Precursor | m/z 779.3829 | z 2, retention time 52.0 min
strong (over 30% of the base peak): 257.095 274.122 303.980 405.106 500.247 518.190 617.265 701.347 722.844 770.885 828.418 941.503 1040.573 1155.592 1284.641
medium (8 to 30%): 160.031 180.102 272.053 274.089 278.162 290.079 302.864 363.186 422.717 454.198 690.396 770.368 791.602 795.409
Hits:
  LC(cam)EDVLTNIHTDK, firm, 99%
Molecular formula: C65H108N18O24S
Monoisotopic mass: 1556.7505 Da
Precursor mass error: +0.5 ppm
Matched intensity: 62%
Bond coverage: 8 of 12
Protein: Protein NipSnap homolog 2 (nipsnap2, Q9PU58)
Position in protein: 92-104
Observed mass: 1556.751 Da
Peak identities:
y11: 1284.64
y7: 828.42
y8: 941.50
b2: 274.12
y10: 1155.59
y4: 500.25
b4: 518.19
y9: 1040.57
b5: 617.27
y12^2: 722.84
internal C(cam)ED: 405.11
parent-H2O^2: 770.37
y3: 363.19
internal C(cam)E: 290.08

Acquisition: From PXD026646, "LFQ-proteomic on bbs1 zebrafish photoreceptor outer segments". The sample was prepared from Danio rerio. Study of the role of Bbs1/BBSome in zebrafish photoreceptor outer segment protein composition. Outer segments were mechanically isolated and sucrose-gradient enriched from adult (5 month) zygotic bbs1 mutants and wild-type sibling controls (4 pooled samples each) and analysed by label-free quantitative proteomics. Outer segments isolated from dissected retinae, sucrose gradient enrichment, iST kit digestion (trypsin), iRT spike-in; nanoLC C18 (M-Class) on Q Exactive HF-X, DDA top20 HCD, label-free quantification. Experimental condition: material: photoreceptor outer segments (retina); genotype: bbs1 knockout; time: adult, 5 months; extract: sucrose gradient enriched outer segments. The peptides result from digestion with trypsin. Ions fragmented via HCD.